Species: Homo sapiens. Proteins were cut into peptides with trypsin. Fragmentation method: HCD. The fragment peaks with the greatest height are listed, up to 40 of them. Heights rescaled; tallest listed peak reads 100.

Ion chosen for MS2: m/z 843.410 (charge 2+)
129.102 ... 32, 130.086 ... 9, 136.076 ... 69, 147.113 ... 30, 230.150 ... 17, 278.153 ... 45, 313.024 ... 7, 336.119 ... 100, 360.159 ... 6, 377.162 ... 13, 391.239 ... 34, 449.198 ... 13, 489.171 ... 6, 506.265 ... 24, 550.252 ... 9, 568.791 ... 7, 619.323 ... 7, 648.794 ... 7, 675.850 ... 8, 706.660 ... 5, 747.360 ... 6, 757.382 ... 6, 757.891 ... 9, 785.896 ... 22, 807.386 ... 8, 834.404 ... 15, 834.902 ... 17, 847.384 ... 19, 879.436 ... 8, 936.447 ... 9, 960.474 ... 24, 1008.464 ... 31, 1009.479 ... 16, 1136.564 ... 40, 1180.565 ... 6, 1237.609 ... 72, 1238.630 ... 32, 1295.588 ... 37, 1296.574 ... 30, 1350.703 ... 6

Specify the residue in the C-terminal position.
Lysine [K].

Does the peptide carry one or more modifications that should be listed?
No, there is none to report.

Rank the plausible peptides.
DGYITKEEMLDIMK
Assignment confidence: 0.99

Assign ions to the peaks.
147.113 y1, 278.153 y2, 391.239 y3, 506.265 y4, 879.436 y7, 1008.464 y8, 1136.564 y9, 568.791 y9++, 1237.609 y10, 619.323 y10++, 1350.703 y11, 675.850 y11++, 757.382 y12++, 785.896 y13++, 336.119 b3, 449.198 b4, 550.252 b5, 807.386 b7, 936.447 b8, 1180.565 b10, 1295.588 b11, 129.102 y1-H2O, 130.086 y1-NH3, 834.404 prec-H2O++, 834.902 prec-NH3++, 230.150 internal-TK, 360.159 internal-MLD, 136.076 imm(Y)